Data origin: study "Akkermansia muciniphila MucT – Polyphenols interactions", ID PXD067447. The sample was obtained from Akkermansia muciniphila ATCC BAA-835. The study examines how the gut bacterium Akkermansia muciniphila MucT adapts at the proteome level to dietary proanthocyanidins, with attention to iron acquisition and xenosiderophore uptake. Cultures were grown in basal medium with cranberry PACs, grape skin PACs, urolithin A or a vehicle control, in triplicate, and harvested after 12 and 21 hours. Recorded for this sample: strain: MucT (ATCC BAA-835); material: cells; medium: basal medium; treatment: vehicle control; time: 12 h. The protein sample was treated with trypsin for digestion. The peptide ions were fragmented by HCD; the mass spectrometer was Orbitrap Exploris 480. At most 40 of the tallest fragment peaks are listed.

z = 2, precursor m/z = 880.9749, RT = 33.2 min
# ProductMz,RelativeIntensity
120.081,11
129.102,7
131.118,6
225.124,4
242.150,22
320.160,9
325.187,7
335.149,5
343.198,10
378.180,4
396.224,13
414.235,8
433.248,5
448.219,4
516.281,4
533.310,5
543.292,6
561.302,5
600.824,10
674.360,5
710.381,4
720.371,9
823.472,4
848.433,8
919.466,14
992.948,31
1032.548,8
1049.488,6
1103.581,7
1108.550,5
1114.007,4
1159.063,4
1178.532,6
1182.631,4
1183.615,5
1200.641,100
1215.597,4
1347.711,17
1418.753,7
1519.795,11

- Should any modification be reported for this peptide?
  Negative.

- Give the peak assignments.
  1200.641 [y11] | 242.150 [b2] | 1347.711 [y12] | 919.466 [y8] | 396.224 [b4-H2O] | 1519.795 [y14] | 120.081 [imm F] | 600.824 [y11 2+] | 343.198 [b3] | 720.371 [y6] | 320.160 [internal TAF] | 414.235 [b4] | 1032.548 [y9] | 848.433 [y7] | 325.187 [b3-H2O] | 1103.581 [y10] | 129.102 [y1-H2O] | 1418.753 [y13] | 543.292 [b5-H2O] | 1183.615 [y11-NH3] | 674.360 [y12 2+] | 561.302 [b5] | 533.310 [a5] | 225.124 [b2-NH3] | 448.219 [internal QTAF] | 1182.631 [y11-H2O] | 378.180 [y3]

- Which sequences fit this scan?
  LQTAFPALAQTQLCQK
Conf.: very strong